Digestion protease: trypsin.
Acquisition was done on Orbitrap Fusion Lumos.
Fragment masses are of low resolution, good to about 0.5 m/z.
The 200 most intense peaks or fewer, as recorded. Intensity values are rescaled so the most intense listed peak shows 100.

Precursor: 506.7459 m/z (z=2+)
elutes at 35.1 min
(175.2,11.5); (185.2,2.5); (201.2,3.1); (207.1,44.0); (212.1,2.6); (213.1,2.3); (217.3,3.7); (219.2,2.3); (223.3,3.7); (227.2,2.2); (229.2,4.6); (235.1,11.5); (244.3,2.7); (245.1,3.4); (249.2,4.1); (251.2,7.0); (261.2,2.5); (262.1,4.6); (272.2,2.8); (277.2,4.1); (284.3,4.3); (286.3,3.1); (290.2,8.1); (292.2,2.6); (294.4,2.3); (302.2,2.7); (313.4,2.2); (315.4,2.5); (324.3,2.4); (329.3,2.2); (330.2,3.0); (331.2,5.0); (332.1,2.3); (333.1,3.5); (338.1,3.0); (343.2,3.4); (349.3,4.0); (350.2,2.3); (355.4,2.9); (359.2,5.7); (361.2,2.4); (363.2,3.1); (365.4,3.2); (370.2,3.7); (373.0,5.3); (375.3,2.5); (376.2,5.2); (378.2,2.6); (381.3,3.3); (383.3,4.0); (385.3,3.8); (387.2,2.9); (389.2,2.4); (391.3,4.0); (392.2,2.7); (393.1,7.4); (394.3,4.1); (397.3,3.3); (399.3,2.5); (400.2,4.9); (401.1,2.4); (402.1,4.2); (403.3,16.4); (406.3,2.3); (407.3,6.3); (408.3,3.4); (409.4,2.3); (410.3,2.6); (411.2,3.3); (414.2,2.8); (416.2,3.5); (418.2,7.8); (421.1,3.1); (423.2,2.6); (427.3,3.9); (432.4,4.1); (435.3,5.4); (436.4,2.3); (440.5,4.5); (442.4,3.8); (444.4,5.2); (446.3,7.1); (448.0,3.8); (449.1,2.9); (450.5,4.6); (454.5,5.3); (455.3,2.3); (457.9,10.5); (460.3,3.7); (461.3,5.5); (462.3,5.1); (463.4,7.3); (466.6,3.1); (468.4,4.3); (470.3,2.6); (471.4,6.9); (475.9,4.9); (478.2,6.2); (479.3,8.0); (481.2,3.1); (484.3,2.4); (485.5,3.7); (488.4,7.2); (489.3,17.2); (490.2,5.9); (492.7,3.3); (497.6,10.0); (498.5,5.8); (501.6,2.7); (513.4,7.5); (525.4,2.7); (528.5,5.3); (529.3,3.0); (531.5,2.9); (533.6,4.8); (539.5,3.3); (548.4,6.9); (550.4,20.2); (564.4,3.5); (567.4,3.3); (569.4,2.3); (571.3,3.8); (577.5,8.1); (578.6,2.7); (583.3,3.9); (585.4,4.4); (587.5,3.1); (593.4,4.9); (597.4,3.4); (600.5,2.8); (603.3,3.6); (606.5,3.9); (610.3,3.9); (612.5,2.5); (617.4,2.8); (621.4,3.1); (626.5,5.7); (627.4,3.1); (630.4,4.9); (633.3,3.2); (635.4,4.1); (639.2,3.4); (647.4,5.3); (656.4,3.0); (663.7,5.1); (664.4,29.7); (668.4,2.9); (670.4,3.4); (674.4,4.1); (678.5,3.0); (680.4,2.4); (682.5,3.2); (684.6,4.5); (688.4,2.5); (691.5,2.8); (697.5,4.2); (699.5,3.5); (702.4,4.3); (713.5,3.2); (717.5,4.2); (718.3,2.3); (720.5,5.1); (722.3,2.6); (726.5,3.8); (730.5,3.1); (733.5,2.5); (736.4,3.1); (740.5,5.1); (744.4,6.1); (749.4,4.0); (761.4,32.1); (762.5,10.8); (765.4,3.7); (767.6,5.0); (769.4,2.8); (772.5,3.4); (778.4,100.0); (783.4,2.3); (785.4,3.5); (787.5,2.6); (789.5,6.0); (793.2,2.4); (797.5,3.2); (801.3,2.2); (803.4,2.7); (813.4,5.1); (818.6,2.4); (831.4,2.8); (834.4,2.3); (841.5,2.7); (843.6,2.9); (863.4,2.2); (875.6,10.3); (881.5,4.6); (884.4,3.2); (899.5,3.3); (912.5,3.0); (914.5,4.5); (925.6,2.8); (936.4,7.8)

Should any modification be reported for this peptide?
Nope.

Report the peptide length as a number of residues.
8 residues in total.

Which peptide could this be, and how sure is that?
{"SFNNFLDR": 0.99}

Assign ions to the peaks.
175.2 [y1 +R], 290.2 [y2 +D], 403.3 [y3 +L], 550.4 [y4 +F], 664.4 [y5 +N], 778.4 [y6 +N], 235.1 [b2 +SF], 610.3 [b5 +NNF], 761.4 [y6-NH3], 207.1 [a2], 497.6 [precursor-H2O++], 762.5 [y6-NH3 M+1]

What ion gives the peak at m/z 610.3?
The signal at m/z 610.3 is annotated b5: the first 5 residues (SFNNF), charge 1+.

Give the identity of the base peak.
m/z 778.4 = y6; the last 6 residues (NNFLDR), charge 1+.

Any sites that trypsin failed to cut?
Zero missed sites.